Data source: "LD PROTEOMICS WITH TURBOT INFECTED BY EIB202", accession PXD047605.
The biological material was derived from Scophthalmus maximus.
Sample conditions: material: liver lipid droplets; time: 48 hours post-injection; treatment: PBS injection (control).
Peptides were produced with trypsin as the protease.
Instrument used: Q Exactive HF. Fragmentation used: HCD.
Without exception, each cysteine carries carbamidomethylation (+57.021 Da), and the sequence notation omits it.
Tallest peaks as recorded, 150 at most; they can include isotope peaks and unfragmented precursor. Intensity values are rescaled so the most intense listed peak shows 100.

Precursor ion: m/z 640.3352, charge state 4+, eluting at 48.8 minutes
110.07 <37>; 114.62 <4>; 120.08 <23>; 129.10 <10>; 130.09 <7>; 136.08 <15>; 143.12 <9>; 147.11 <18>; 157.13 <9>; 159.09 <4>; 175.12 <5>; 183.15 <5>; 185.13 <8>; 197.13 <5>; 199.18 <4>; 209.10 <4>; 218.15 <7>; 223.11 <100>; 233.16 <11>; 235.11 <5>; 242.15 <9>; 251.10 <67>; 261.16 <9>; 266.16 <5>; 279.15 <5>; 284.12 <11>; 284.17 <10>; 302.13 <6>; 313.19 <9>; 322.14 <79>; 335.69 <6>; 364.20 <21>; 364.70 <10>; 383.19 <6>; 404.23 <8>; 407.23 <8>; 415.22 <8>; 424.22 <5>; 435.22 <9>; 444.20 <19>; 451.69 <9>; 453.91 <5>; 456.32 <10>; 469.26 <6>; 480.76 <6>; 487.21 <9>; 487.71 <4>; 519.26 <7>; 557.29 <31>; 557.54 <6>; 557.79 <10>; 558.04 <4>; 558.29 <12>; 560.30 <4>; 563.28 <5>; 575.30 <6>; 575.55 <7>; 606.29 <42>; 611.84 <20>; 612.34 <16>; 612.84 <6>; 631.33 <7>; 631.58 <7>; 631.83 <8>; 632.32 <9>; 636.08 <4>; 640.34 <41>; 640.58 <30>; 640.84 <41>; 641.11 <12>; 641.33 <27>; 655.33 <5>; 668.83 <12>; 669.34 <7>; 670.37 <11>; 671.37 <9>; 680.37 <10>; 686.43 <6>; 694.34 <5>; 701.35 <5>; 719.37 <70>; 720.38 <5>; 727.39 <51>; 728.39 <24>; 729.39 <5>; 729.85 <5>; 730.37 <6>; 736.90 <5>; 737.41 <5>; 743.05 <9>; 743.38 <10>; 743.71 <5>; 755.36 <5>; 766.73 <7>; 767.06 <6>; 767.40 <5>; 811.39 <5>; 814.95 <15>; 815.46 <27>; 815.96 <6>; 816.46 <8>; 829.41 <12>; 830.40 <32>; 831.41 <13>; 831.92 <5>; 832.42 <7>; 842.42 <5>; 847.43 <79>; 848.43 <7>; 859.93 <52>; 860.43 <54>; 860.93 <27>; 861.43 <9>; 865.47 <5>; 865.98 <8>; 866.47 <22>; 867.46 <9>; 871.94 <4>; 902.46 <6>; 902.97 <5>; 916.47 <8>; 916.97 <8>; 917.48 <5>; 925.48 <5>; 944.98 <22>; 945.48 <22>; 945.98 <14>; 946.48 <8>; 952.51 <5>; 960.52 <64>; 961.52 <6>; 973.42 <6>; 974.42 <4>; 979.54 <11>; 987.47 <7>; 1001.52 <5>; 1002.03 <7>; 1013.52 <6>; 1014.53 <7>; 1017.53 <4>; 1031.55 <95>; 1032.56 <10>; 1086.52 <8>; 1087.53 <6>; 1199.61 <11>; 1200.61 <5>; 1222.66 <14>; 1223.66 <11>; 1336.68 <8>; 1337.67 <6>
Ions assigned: immonium H = 110.07; immonium F = 120.08; y1-H2O = 129.10; y1-NH3 = 130.09; y1 = 147.11; a2 = 233.16; b2 = 261.16; y2-H2O = 266.16; y4²⁺ = 279.15; y2 = 284.17; y5²⁺ = 335.69; y6²⁺ = 364.20; y6²⁺+i = 364.70; int PLDG = 383.19; y3 = 444.20; y12³⁺ = 453.91; b4 = 469.26; y4 = 557.29; y21⁴⁺ = 557.54; y22⁴⁺ = 575.30; y22⁴⁺+i = 575.55; y11²⁺ = 611.84; y11²⁺+i = 612.34; y11²⁺+2i = 612.84; p-NH3⁴⁺ = 636.08; p⁴⁺ = 640.34; b6 = 655.33; b13²⁺ = 668.83; y5 = 670.37; y12²⁺ = 680.37; y6 = 727.39; y6+i = 728.39; y6+2i = 729.39; y13²⁺ = 736.90; y21³⁺ = 743.05; y22³⁺ = 766.73; y22³⁺+i = 767.06; y22³⁺+2i = 767.40; b8-H2O = 811.39; y15²⁺ = 814.95; b17²⁺ = 859.93; b17²⁺+i = 860.43; b17²⁺+2i = 860.93; b17²⁺+3i = 861.43; y16²⁺ = 865.47; y16²⁺+i = 865.98; b18²⁺ = 916.47; b18²⁺+i = 916.97; b19²⁺ = 944.98; b19²⁺+i = 945.48; b19²⁺+2i = 945.98; b19²⁺+3i = 946.48; y18²⁺ = 952.51; b10 = 987.47; b20²⁺ = 1001.52; b11 = 1086.52; b11+i = 1087.53; b12 = 1199.61; b12+i = 1200.61; y11 = 1222.66; y11+i = 1223.66; b13 = 1336.68; b13+i = 1337.67
Proposed peptides:
1) FLAHGESSTGVLHPLDGIGLLCHK | 0.99
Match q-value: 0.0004
Peptide ends: one end was not made by the enzyme
Residues whose order the peaks leave open: F1-L2, G5-E6, P14-G17